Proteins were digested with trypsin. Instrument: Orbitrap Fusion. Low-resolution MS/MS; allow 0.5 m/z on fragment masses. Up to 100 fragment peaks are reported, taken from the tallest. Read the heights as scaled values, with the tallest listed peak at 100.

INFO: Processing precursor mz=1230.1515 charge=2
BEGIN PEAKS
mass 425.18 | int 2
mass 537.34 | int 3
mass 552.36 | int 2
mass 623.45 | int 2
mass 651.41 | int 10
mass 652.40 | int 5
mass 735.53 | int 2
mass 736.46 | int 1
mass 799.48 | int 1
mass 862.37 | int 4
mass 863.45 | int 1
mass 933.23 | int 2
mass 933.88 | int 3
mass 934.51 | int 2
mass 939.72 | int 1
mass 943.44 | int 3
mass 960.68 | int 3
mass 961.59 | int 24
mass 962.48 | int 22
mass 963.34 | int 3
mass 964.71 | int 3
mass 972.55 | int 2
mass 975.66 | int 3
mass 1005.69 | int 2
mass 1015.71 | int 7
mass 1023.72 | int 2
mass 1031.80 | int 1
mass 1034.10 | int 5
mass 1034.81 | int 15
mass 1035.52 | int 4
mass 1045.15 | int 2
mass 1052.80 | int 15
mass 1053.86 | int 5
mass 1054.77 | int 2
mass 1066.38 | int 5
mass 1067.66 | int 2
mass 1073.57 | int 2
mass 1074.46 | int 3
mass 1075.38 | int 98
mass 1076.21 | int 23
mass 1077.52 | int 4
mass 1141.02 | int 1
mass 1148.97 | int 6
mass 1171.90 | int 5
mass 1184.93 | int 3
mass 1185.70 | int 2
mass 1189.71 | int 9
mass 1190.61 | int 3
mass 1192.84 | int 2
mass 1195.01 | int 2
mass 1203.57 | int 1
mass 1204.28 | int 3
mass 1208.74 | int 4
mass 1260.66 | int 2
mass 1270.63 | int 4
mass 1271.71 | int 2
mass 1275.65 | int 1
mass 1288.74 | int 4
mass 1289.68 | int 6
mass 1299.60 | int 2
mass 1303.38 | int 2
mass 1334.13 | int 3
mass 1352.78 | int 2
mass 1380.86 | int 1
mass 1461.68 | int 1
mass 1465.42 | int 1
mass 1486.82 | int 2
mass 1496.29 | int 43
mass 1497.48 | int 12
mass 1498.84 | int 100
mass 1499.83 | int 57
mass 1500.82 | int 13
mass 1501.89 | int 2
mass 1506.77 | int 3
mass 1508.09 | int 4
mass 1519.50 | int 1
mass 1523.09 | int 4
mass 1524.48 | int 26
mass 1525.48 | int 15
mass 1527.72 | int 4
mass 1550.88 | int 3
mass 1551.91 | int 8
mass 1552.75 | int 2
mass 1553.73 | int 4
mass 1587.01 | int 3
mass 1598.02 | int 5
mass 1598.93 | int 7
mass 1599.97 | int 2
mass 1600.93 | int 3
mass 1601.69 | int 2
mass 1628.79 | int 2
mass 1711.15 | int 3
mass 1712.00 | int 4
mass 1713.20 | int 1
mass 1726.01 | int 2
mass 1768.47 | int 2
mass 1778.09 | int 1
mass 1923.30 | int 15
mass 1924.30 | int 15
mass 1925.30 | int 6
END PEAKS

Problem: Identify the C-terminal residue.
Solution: K, that is, lysine.

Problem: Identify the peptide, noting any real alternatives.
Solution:
  YFPEPDLVPIVITDETIEQIK [0.99]

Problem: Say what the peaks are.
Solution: y13+ at 1498.84 | y19++ at 1075.38 | y13+ iso1 at 1499.83 | b8+ at 961.59 | y17+ at 1923.30 | y17+ iso1 at 1924.30 | y10+ at 1189.71 | y14+ at 1598.02 | y11+ at 1288.74 | b7+ at 862.37 | y8+ at 975.66 | b4+ at 537.34 | y15+ at 1711.15 | y10+ iso1 at 1190.61 | b8-H2O+ at 943.44 | b7+ iso1 at 863.45

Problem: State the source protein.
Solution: Aspartyl/glutamyl-tRNA(Asn/Gln) amidotransferase subunit B (gatB, A0AAC9QV56), residues 270 to 290.

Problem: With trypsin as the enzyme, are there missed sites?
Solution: Zero.

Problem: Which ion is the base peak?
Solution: Peak at m/z 1498.84, assigned y13+: the last 13 residues (PIVITDETIEQIK), charge 1+.